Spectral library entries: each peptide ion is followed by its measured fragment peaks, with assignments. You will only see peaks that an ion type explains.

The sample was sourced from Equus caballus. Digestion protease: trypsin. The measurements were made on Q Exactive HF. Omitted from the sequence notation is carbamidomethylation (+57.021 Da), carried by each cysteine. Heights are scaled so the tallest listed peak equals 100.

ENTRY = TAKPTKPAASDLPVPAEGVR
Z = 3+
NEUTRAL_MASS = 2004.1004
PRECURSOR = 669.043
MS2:
	628.34/100 <y6>
	824.46/89 <y8>
	169.13/29 <int PV-CO>
	145.10/14 <a2>
	331.21/14 <y3>
	327.20/13 <int KPT>
	937.55/13 <y9>
	175.12/12 <y1>
	197.13/11 <int PV>
	727.41/10 <y7>
	327.17/10 <int PAAS>
	531.29/10 <y5>
	240.14/10 <int PAA>
	169.10/8 <int PA>
	442.20/8 <int PAASD>
	1378.73/7 <y14>
	173.09/7 <b2>
	200.14/7 <int AK>
	611.32/7 <y6-NH3>
	141.10/7 <int PA-CO>
	355.16/6 <int PAEG>
	1181.65/6 <b12>
	1068.57/5 <b11>
	199.11/5 <int PT>
	314.67/5 <y6^2>
	158.09/5 <y1-NH3>
	460.25/4 <y4>
	171.11/3 <int PT-CO>
	454.23/3 <int PAEGV>
	230.15/3 <int TK>
	301.19/2 <b3>
	298.14/2 <int PAE>
	627.38/2 <b6>
	1210.65/2 <y12>
	283.18/2 <b3-H2O>
Confidence in the match: 0.99

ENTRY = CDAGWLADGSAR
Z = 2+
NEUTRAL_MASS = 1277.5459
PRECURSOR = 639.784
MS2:
	390.21/100 <y4>
	175.12/66 <y1>
	576.28/62 <y6>
	276.07/61 <b2>
	133.04/52 <a1>
	689.36/50 <y7>
	159.09/44 <imm. W>
	347.10/33 <b3>
	932.46/33 <y9>
	875.44/24 <y8>
	244.11/19 <int GW>
	1003.49/11 <y10>
	505.24/9 <y5>
	248.07/8 <a2>
	158.09/8 <y1-NH3>
	404.12/7 <b4>
Confidence in the match: 0.99

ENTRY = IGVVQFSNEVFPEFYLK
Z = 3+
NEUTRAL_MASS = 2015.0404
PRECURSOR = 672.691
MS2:
	796.43/100 <y6>
	374.17/84 <int FPE>
	136.08/75 <imm. Y>
	943.49/54 <y7>
	537.24/52 <int PEFY>
	270.18/24 <b3>
	974.50/23 <b9>
	147.11/23 <y1>
	260.20/21 <y2>
	570.33/20 <y4>
	130.09/18 <y1-NH3>
	171.11/17 <b2>
	143.12/16 <a2>
	699.37/14 <y5>
Confidence in the match: 0.99